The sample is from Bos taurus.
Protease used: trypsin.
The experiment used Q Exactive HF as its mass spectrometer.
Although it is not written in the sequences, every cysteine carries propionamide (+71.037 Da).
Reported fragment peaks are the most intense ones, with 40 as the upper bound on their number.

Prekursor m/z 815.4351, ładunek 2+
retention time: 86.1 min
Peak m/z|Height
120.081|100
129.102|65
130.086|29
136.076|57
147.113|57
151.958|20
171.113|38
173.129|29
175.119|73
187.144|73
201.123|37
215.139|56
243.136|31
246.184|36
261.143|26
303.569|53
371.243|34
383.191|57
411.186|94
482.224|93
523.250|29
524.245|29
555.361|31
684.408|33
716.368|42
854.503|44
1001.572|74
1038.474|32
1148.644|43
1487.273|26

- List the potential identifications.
  [Gln->pyro-Glu]-QEGLAFFGIELAPVR
Estimated confidence: 99%

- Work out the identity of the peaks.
  imm F	120.081
internal GL	171.113
y1	175.119
internal IE-CO	215.139
internal IE	243.136
y3	371.243
a4	383.191
b4	411.186
b5	482.224
y5	555.361
y6	684.408
y8	854.503
y9	1001.572
y10	1148.644

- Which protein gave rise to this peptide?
  Pre-B-cell leukemia transcription factor-interacting protein 1 (PBXIP1, A6QLY7), residues 598 to 612.

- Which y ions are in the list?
  y1, y3, y5, y6, y8, y9 and y10.

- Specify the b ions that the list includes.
  b4 and b5.

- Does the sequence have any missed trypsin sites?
  No missed cleavages.